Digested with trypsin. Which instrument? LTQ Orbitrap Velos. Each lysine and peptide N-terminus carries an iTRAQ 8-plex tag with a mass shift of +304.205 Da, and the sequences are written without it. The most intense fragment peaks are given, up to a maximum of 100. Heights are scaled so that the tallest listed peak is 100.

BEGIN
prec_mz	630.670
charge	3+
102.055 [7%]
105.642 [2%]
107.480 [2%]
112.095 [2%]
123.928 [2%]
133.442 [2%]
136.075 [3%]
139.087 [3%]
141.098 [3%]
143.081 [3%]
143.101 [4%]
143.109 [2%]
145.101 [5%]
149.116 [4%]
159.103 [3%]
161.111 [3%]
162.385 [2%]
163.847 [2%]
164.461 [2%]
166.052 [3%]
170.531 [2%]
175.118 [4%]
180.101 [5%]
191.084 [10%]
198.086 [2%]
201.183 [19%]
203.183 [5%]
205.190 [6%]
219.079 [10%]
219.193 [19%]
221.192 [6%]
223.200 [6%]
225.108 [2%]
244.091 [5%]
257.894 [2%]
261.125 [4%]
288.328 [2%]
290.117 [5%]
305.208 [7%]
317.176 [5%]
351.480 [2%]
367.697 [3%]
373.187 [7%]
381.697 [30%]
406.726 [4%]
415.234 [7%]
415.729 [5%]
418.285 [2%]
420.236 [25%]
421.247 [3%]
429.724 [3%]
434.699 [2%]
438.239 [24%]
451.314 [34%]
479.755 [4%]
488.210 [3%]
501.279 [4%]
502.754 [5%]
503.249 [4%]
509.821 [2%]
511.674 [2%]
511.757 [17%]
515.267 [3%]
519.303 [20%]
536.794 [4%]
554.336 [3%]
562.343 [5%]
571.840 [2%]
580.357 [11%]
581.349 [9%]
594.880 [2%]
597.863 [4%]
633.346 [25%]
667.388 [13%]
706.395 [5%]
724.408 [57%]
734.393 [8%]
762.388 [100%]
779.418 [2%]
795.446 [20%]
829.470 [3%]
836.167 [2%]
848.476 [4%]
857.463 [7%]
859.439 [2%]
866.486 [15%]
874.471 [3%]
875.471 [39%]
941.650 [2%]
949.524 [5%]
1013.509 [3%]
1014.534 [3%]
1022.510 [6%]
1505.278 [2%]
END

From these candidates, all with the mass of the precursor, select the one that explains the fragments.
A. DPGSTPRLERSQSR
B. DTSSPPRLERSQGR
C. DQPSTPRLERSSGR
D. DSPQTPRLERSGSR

A

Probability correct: 90%
Fragment annotation:
ion	m/z
E immonium	102.055
y1	175.118
y5++	317.176
y3-NH3	373.187
y6++	381.697
b1	420.236
y7-NH3++	429.724
y7++	438.239
y5	633.346
b5	762.388
y7-H2O	857.463
b6	859.439
y7	875.471
y8-NH3	1014.534